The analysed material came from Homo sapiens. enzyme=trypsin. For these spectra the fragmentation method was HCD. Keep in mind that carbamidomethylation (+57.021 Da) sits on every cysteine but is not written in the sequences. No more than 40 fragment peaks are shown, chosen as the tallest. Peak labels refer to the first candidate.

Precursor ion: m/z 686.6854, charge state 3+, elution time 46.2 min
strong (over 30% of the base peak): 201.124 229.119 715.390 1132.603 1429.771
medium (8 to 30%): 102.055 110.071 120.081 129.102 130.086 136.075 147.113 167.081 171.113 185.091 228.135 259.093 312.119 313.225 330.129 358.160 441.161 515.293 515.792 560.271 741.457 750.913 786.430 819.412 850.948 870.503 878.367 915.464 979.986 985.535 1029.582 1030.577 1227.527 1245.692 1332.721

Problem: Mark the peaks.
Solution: 147.113 is y1+, 741.457 is y6+, 870.503 is y7+, 985.535 is y8+, 1132.603 is y9+, 1245.692 is y10+, 1332.721 is y11+, 1429.771 is y12+, 715.390 is y12++, 750.913 is y13++, 786.430 is y14++, 850.948 is y15++, 915.464 is y16++, 979.986 is y17++, 229.119 is b2+, 358.160 is b3+, 129.102 is y1-H2O+, 130.086 is y1-NH3+, 201.124 is a2+, 167.081 is internal PS-H2O, 185.091 is internal PS, 259.093 is internal EE, 312.119 is internal EEA-H2O, 330.129 is internal EEA, 560.271 is internal PSIFD, 102.055 is imm(E), 120.081 is imm(F)

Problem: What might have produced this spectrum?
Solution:
1) VEEEAAPSIFDEPLERVK | 0.99

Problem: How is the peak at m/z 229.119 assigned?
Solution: m/z 229.119 is assigned as b2+, that is, the first 2 residues (VE), charge 1+.

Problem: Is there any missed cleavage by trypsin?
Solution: Missed after R16; count 1.

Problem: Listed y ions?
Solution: y1, y6, y7, y8, y9, y10, y11, y12, y13, y14, y15, y16 and y17.

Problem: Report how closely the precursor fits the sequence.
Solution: The theoretical value, m/z 686.6845, yields a relative error of +1.3 ppm.